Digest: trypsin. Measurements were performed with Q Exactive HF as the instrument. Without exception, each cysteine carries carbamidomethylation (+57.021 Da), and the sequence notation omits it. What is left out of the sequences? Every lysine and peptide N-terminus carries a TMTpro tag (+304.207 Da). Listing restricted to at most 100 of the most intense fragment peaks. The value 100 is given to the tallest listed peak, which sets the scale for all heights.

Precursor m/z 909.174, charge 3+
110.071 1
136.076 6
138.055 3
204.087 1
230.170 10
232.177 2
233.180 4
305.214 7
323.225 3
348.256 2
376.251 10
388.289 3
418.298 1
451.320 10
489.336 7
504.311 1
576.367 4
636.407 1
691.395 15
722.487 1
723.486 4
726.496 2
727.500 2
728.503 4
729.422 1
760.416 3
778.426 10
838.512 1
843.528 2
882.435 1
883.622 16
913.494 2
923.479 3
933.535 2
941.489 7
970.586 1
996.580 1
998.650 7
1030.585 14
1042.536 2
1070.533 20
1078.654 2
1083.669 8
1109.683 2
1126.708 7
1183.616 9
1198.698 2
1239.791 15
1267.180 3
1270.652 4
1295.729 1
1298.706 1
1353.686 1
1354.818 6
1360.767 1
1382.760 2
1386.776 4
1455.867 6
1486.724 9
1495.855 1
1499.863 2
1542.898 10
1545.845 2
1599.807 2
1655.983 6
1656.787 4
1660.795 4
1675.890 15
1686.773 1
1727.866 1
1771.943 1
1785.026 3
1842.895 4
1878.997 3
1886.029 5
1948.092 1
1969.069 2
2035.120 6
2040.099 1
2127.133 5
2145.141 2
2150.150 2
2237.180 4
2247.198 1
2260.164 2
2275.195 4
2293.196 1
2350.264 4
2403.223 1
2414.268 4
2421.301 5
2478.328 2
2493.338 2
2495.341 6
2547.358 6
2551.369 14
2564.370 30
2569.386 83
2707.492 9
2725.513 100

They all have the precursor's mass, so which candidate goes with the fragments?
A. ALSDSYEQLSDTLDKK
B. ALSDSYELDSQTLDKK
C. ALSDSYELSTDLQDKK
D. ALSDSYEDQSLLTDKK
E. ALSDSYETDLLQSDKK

Selected: C, ALSDSYELSTDLQDKK. Series b and y, matched ions: 20 for A, 22 for B, 29 for C, 20 for D and 20 for E.

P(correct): 0.99
Annotated peaks: 136.076 Imm-Y; 305.214 intact tag; 348.256 a1; 376.251 b1; 451.320 y1; 489.336 b2; 576.367 b3; 691.395 b4; 760.416 b5-18; 778.426 b5; 883.622 y2; 913.494 a6; 923.479 b6-18; 941.489 b6; 998.650 y3; 1042.536 a7; 1070.533 b7; 1109.683 y4-17; 1126.708 y4; 1183.616 b8; 1239.791 y5; 1270.652 b9; 1353.686 b10-18; 1354.818 y6; 1455.867 y7; 1486.724 b11; 1542.898 y8; 1599.807 b12; 1655.983 y9; 1727.866 b13; 1785.026 y10; 1842.895 b14; 1948.092 y11; 2035.120 y12; 2150.150 y13; 2237.180 y14; 2247.198 a15; 2275.195 b15; 2350.264 y15; 2725.513 p